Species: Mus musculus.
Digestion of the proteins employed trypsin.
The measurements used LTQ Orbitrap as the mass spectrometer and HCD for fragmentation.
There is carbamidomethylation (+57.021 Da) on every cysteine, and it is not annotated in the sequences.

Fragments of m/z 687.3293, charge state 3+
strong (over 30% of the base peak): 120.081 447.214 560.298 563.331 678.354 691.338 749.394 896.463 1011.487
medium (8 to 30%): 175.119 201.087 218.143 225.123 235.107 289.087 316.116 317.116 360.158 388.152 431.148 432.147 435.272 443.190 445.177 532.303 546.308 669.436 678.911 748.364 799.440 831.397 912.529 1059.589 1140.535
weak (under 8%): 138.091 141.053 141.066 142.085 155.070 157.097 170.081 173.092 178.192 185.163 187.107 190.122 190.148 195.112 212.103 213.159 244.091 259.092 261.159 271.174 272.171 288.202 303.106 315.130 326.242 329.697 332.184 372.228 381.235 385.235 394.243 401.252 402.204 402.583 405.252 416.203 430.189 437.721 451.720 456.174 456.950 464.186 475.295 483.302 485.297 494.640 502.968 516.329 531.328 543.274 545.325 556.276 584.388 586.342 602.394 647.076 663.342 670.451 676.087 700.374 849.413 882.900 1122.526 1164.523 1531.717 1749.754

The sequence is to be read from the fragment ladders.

With a charge of 3+, the precursor at m/z 687.3293 amounts to 2058.966 Da as a neutral molecule.

y ladder, starting at 19.018 for water plus a proton, read from the C-terminus:
y1 175.119: +156.101 = R
y2 288.202: +113.083 = L/I
y3 435.272: +147.070 = F
y4 563.331: +128.059 = Q
y5 678.354: +115.023 = D
y6 749.394: +71.040 = A
y7 896.463: +147.069 = F
y8 1011.487: +115.024 = D
y9 1140.535: +129.048 = E
MH+ - last y ion: 919.44 = a gap (residues unknown)

From the N-terminus, the b series, with one proton (1.007) as its origin:
b ion 218.143: +217.136 = a gap (residues unknown)
b ion 332.184: +114.041 = N
b ion 447.214: +115.030 = D
b ion 560.298: +113.084 = L/I
b ion 691.338: +131.040 = M
b ion 748.364: +57.026 = G
b ion 849.413: +101.049 = T
b ion 1164.523: +315.110 = a gap that could be E + W

Between the cleavages of b 849.413 and y 1140.535, by the precursor mass: 71.03 = A

Sequence with mass gaps: [217.136]NDLMGTAEDFADQFLR. Any L could be I.

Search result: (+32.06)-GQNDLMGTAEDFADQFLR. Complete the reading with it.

The gap of 217.136 is (+32.06)-GQ, calculated 217.136.
The whole peptide comes to 2058.962 Da, against 2058.966 measured.

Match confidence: 0.90
Fragment ions: 175.119 y1, 288.202 y2, 435.272 y3, 563.331 y4, 678.354 y5, 749.394 y6, 896.463 y7, 1011.487 y8, 1140.535 y9, 218.143 b2, 332.184 b3, 447.214 b4, 560.298 b5, 691.338 b6, 748.364 b7, 849.413 b8, 1164.523 b11, 271.174 y2-NH3, 546.308 y4-NH3, 1122.526 y9-H2O, 430.189 b4-NH3, 543.274 b5-NH3, 831.397 b8-H2O, 190.148 a2, 532.303 a5, 663.342 a6, 173.092 internal TA, 201.087 internal AE, 244.091 internal DQ, 261.159 internal FL, 315.130 internal ADQ, 316.116 internal AED, 360.158 internal DLM, 120.081 immonium F